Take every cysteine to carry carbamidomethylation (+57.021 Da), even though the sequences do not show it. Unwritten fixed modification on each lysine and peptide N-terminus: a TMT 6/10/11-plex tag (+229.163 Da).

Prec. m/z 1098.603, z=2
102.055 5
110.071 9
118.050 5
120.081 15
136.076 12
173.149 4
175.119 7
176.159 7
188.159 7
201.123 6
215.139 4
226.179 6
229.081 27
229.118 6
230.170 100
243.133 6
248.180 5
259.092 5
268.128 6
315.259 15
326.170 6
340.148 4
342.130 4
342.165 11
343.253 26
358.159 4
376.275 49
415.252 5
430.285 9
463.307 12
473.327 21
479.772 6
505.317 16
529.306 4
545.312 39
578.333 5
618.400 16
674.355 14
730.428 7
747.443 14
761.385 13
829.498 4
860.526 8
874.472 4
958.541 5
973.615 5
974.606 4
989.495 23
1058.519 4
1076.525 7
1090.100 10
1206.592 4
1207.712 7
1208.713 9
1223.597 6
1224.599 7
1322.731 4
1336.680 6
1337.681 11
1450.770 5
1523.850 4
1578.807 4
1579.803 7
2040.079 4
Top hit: LSDESLDSFLIELEK
Conf.: secure
Calculated mass: 2195.1979 Da | Explained intensity: 67% | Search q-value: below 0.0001 | Protein: Protein FAM91A1 (Fam91a1, Q3UVG3) | Protein positions: 412-426
Identified fragments: 102.055 Imm-E, 120.081 Imm-F, 201.123 internal-SL, 215.139 internal-IE-CO, 229.118 internal-LD, 230.170 whole tag, 243.133 internal-IE, 315.259 a1, 343.253 b1, 376.275 y1, 430.285 b2, 505.317 y2, 545.312 b3, 618.400 y3, 674.355 b4, 747.443 y4, 761.385 b5, 860.526 y5, 874.472 b6, 973.615 y6, 989.495 b7, 1058.519 b8-H2O, 1076.525 b8, 1090.100 precursor-NH3^2, 1207.712 y8, 1208.713 y8 isotope, 1223.597 b9, 1224.599 b9 isotope, 1322.731 y9, 1336.680 b10, 1578.807 b12, 1579.803 b12 isotope

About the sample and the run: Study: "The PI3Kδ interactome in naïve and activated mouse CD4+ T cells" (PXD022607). Sample origin: Mus musculus. The peptides result from digestion with trypsin. Precursors were fragmented using HCD; instrument: Q Exactive Plus.